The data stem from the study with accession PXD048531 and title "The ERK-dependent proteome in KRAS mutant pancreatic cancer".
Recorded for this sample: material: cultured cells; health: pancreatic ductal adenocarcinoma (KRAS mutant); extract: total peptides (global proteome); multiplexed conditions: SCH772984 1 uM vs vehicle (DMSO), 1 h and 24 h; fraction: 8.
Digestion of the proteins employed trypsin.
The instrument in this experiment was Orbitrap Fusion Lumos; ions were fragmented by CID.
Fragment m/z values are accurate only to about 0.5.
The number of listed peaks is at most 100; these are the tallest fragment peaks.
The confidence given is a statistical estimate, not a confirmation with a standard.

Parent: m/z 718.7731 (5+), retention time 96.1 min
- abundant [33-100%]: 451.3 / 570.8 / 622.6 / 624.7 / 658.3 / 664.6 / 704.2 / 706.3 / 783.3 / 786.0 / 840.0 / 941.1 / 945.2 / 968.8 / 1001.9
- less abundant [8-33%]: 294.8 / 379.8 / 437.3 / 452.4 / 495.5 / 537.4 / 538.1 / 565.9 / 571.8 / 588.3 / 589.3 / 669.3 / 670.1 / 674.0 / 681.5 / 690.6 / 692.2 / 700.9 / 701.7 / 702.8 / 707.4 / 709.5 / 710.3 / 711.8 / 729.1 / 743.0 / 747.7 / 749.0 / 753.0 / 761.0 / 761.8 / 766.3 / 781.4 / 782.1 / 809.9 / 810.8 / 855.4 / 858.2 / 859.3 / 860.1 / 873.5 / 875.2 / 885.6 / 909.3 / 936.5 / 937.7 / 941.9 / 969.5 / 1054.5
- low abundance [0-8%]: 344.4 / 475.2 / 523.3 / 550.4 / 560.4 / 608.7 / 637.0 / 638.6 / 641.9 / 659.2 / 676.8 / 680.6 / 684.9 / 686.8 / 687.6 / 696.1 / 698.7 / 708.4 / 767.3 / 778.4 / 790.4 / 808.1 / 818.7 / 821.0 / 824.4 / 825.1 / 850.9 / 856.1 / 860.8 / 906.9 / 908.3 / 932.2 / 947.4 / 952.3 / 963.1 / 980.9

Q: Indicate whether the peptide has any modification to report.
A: Yes. Reportable: a TMTpro tag on the N-terminus, oxidation on M13 and a TMTpro tag on K27.

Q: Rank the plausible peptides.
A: (tmtpro)-YIANLGHGLYPDM(ox)DPEHVGAFVDAVHK(tmtpro) (very strong)

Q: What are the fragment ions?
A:
570.8	y13+++
451.3	y1
704.2	b10++
941.1	b14++
658.3	y15+++
840.0	y20+++
968.8	b24+++
783.3	y18+++
622.6	b9++
729.1	y17+++
588.3	y2
294.8	y2++
565.9	b8++
379.8	y4++
809.9	b12++
452.4	y1 isotope
674.0	y10++
936.5	b6
873.5	y5
855.4	y13++ or y5-H2O
537.4	b7++
589.3	y2 isotope
766.3	b4
687.6	y3
767.3	b4 isotope

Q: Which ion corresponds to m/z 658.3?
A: It is y15+++ at m/z 658.3: the last 15 residues (MDPEHVGAFVDAVHK), charge 3+.